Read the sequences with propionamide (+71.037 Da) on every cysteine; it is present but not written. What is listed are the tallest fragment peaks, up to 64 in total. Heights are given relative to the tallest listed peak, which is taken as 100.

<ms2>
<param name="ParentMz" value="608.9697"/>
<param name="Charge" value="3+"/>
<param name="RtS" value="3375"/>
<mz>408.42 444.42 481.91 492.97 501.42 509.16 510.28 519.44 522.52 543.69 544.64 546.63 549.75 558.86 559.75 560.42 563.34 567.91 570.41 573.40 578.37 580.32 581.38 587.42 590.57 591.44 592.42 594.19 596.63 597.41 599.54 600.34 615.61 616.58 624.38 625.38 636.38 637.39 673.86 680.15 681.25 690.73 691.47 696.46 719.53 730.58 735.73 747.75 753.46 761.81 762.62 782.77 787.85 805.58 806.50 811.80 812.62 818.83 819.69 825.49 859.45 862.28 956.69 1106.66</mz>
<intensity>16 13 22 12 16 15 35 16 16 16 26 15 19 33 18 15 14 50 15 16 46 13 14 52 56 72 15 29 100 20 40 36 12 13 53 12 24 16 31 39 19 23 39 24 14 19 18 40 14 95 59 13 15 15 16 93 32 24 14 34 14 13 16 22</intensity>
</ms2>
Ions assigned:
* 481.91 = y(9)^2
* 510.28 = y(10)^2
* 519.44 = y(5)
* 567.91 = y(11)^2
* 578.37 = b(5)
* 624.38 = y(12)^2
* 673.86 = y(13)^2
* 691.47 = b(6)
* 719.53 = y(7)
* 730.58 = y(14)^2
* 787.85 = y(15)^2
* 806.50 = b(7)
* 1106.66 = b(10)
Best hit: SYDLVLN[Deamidated]GNEISSGSIR
Confidence: probable, 85%
Next best: SYDLVLNGN[Deamidated]EISSGSIR (unlikely, 10%)
Modified residues: deamidation on N7 | Formula: C77H125N21O30 | Theoretical neutral mass: 1823.8901 Da | Precursor error: -1.6 ppm | Matched intensity: 21% | Cleavages seen: 9 of 16 | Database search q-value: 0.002 | Precursor neutral mass: 1823.887 Da | Residues whose order the peaks leave open: S1-Y2, N9-E10, I11-S12, S13-R17

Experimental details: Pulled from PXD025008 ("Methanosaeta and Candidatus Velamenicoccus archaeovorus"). The sample: run type: fraction series; organism: Methanosaeta and Candidatus Velamenicoccus archaeovorus (enrichment culture); material: cells; medium: methanogenic medium with limonene as carbon source; extract: 10 000 S pellet (10kS cells); fraction: gel slice 04. Enzyme: trypsin. Fragmentation was carried out by CID, with LTQ Orbitrap Velos as the instrument. Fragments were measured at unit resolution, so match them within 0.5 m/z.